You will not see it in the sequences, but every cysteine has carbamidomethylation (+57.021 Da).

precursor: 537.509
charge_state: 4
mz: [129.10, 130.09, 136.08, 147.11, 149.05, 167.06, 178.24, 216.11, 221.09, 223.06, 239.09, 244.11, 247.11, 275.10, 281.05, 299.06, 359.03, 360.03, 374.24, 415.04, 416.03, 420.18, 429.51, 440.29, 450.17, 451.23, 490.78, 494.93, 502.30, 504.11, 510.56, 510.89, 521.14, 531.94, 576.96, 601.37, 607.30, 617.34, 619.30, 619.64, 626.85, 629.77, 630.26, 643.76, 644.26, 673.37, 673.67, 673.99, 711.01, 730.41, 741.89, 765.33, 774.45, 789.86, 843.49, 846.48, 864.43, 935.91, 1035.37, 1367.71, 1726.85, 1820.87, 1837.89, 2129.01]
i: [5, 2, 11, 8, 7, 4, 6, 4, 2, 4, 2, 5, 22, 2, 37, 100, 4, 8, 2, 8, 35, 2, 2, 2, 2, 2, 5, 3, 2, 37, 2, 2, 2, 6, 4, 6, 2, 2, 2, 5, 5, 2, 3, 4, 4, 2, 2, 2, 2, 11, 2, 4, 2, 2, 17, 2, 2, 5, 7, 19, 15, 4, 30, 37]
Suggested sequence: QYEDEHDHLHLEVQNIK - secure
Modified residues: none; Elemental formula: C93H139N27O32; Cleavages seen: 12 of 16; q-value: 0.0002; Source protein: Laminin subunit gamma-1 (LOC113499965, A0A7E5W6Z5); Position in protein: 1593-1609; Protein's organism: Trichoplusia ni
Fragment annotation: 129.10 y1-H2O; 130.09 y1-NH3; 136.08 Imm-Y; 147.11 y1; 275.10 b2-NH3; 374.24 y3; 450.17 b7-H2O++; 490.78 y8++; 494.93 y12+++; 502.30 y4; 601.37 y5; 619.30 y15+++; 643.76 b10-H2O++; 644.26 b10-NH3++; 673.37 y11++; 673.67 y16+++; 730.41 y6; 741.89 y12++; 765.33 b12-NH3++; 843.49 y7; 935.91 b15-NH3++; 1726.85 y14; 1837.89 y15-H2O

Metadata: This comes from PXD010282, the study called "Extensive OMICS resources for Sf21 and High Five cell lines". Species listed for the study: Spodoptera frugiperda and Trichoplusia ni. Enzyme: trypsin. Peaks come from MaxQuant's processed lists, in which most multiply charged fragments are given as 1+.